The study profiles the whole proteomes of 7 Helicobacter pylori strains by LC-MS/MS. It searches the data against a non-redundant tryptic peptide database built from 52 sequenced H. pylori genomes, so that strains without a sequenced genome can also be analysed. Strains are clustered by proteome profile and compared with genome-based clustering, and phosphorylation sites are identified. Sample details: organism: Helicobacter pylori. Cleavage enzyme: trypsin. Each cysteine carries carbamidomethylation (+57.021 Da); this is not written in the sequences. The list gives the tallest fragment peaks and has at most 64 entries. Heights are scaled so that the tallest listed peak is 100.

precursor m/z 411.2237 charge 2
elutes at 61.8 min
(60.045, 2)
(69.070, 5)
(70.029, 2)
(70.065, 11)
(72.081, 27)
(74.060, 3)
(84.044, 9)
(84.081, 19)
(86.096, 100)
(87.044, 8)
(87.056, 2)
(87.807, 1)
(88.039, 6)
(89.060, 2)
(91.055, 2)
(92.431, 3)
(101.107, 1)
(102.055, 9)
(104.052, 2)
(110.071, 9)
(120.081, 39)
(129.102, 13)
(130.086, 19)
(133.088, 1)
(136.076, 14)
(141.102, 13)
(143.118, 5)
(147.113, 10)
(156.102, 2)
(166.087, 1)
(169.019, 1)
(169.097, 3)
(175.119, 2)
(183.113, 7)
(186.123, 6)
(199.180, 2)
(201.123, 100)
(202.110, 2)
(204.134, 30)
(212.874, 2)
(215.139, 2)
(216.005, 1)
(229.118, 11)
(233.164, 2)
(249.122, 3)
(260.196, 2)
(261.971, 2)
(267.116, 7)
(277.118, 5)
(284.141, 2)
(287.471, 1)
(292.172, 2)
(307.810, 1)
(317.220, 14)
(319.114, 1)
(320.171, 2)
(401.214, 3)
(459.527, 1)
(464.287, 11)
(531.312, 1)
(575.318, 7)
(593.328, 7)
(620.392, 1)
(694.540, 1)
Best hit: (ac)-SVEFGIK, very strong, 98%
Modified residues: acetylation on the N-terminus | Chemical formula: C38H60N8O12 | Calculated monoisotopic mass: 820.4331 Da | Error: -0.3 ppm | Explained intensity: 70% | Precursor neutral mass: 820.433 Da
Annotated peaks:
| m/z | ion |
|---|---|
| 60.045 | imm S |
| 72.081 | imm V |
| 84.044 | imm E-H2O |
| 84.081 | imm K-NH3 |
| 86.096 | imm L/I |
| 101.107 | imm K |
| 102.055 | a1+ |
| 120.081 | imm F |
| 129.102 | y1-H2O+ |
| 130.086 | y1-NH3+ |
| 147.113 | y1+ |
| 201.123 | a2+ |
| 229.118 | b2+ |
| 249.122 | int(EF-CO) |
| 260.196 | y2+ |
| 277.118 | int(EF) |
| 317.220 | y3+ |
| 464.287 | y4+ |
| 575.318 | y5-H2O+ |
| 593.328 | y5+ |